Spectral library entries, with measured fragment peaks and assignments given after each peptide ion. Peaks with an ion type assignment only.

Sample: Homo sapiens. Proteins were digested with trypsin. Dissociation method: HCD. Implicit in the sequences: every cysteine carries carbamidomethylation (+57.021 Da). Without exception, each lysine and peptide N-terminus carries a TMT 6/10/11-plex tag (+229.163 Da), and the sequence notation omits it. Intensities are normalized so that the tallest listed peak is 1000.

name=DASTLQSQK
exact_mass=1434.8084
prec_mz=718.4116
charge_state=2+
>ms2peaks
(230.170,1000)[whole tag] (345.197,678)[b1] (376.275,262)[y1] (388.238,171)[a2] (416.233,258)[b2] (475.271,101)[a3] (503.266,249)[b3] (504.332,75)[y2] (576.318,189)[a4] (586.302,197)[b4-H2O]
(591.366,156)[y3] (604.312,212)[b4] (845.453,74)[b6]
END
Estimated confidence: 99%

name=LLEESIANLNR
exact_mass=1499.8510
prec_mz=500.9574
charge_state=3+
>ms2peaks
(112.087,46)[imm R-NH3] (158.092,77)[y1-NH3] (173.129,111)[internal SI-CO] (175.119,308)[y1] (183.113,37)[internal SI-H2O] (186.087,154)[internal AN] (200.139,70)[internal NL-CO] (201.123,93)[internal SI] (228.134,65)[internal NL] (230.170,247)[whole tag]
(241.082,67)[internal EE-H2O] (259.092,28)[internal EE] (272.135,180)[y2-NH3] (289.162,104)[y2] (299.171,59)[internal IAN] (315.260,146)[a1] (343.254,434)[b1] (385.220,46)[y3-NH3] (402.246,150)[y3] (428.343,51)[a2]
(456.338,494)[b2] (499.261,114)[y4-NH3] (516.289,436)[y4] (557.387,118)[a3] (570.299,110)[y5-NH3] (585.381,706)[b3] (587.326,1000)[y5] (686.429,140)[a4] (700.409,124)[y6] (714.423,642)[b4]
(773.460,153)[a5] (783.445,462)[b5-H2O] (787.441,98)[y7] (801.455,489)[b5]
END
Estimated confidence: 99%

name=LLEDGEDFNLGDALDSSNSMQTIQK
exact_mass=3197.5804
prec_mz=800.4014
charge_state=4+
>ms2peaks
(120.081,1000)[imm F] (187.072,61)[internal GE] (200.139,64)[internal NL-CO] (202.082,60)[internal SN] (228.135,56)[internal NL] (230.170,363)[whole tag] (235.108,120)[internal DF-CO] (244.093,111)[internal GDA] (245.076,38)[internal ED] (262.118,85)[internal FN]
(263.101,48)[internal DF] (286.139,61)[internal LGD] (300.153,38)[internal DAL] (302.099,62)[internal EDG] (343.255,150)[b1] (357.174,39)[internal LGDA] (376.276,444)[y1] (456.338,150)[b2] (486.326,51)[y2-H2O] (487.307,119)[y2-NH3]
(504.335,693)[y2] (585.382,236)[b3] (617.419,254)[y3] (700.407,297)[b4] (718.467,280)[y4] (757.430,132)[b5] (829.504,87)[y5-NH3] (846.524,144)[y5] (886.471,188)[b6] (977.568,56)[y6]
(983.489,86)[b7-H2O] (1001.500,628)[b7] (1148.568,140)[b8] (1262.610,163)[b9] (1263.614,186)[b9 13C]
END
Estimated confidence: 99%

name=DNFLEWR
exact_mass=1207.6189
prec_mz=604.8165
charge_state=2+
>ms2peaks
(112.087,131)[imm R-NH3] (120.081,466)[imm F] (158.092,289)[y1-NH3] (159.092,702)[imm W] (175.119,886)[y1] (230.170,436)[whole tag] (262.118,49)[internal NF] (344.172,239)[y2-NH3] (345.197,305)[b1] (361.198,1000)[y2]
(431.242,79)[a2] (459.238,386)[b2] (490.240,57)[y3] (578.314,480)[a3] (691.397,217)[a4] (719.393,488)[b4] (750.391,95)[y5] (820.440,227)[a5] (847.408,99)[y6-NH3] (848.435,601)[b5]
(864.436,441)[y6]
END
Estimated confidence: 98%

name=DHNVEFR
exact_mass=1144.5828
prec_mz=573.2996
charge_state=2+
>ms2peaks
(110.071,256)[imm H] (112.087,150)[imm R-NH3] (120.081,113)[imm F] (158.093,281)[y1-NH3] (175.119,853)[y1] (230.170,1000)[whole tag] (252.109,80)[internal HN] (305.161,98)[y2-NH3] (322.188,452)[y2] (345.197,346)[b1]
(348.187,93)[b4²⁺] (454.261,55)[a2] (482.257,175)[b2] (550.298,61)[y4] (568.306,62)[a3] (596.300,326)[b3] (647.312,54)[y5-NH3] (667.374,100)[a4] (695.366,112)[b4] (801.399,475)[y6]
(824.410,181)[b5]
END
Estimated confidence: 99%